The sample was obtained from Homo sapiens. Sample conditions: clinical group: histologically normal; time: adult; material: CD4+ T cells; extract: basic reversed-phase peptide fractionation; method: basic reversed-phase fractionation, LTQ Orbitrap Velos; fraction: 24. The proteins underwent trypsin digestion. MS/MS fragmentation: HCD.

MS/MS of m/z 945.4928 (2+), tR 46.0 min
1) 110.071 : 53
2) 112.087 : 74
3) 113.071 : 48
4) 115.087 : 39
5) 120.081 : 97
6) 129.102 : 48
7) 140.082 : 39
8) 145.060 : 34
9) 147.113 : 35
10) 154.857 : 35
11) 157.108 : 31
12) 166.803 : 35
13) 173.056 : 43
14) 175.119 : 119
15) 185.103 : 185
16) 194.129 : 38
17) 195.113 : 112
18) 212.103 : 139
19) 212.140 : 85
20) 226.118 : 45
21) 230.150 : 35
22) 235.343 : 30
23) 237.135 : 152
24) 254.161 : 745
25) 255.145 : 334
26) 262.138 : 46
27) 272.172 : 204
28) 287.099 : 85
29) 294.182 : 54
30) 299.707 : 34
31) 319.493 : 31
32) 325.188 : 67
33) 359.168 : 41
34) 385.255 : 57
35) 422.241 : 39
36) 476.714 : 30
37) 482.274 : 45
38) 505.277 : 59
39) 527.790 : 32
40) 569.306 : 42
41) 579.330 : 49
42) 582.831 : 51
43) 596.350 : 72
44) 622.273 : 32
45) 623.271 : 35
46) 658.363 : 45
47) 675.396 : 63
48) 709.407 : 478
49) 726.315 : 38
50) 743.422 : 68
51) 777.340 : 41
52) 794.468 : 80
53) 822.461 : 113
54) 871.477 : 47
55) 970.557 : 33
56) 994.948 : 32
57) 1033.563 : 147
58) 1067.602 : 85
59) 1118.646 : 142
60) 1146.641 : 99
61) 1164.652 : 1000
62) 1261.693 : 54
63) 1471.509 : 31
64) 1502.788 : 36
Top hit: [Carbamyl]-ENADPRPPVQFPNLPR
How sure: 99%
Modifications: carbamylation on the N-terminus; Formula: C83H128N26O25; Error: +8.8 ppm; Share of listed intensity explained: 68%; Backbone bonds with an ion: 12 of 15; Source protein: Protein DDI1 homolog 2 (DDI2, Q5TDH0); Organism: Homo sapiens; Neutral mass: 1888.971 Da; Order not fixed by the main ion series: A3-D4, P5-R6, P12-N13
Peak assignments:
m/z 112.087: imm R-NH3
m/z 120.081: imm F
m/z 145.060: a1
m/z 157.108: y1-H2O
m/z 173.056: b1
m/z 175.119: y1
m/z 195.113: internal PP
m/z 212.103: internal PN
m/z 254.161: y2-H2O
m/z 255.145: y2-NH3
m/z 272.172: y2
m/z 287.099: b2
m/z 294.182: internal PPV
m/z 325.188: internal PVQ
m/z 385.255: y3
m/z 422.241: internal PPVQ
m/z 482.274: y4-NH3
m/z 569.306: internal PPVQF
m/z 579.330: y5-NH3
m/z 582.831: y10++
m/z 596.350: y5
m/z 675.396: internal PRPPVQ
m/z 709.407: y12++
m/z 726.315: b6
m/z 743.422: y6
m/z 871.477: y7
m/z 970.557: y8
m/z 1067.602: y9
m/z 1164.652: y10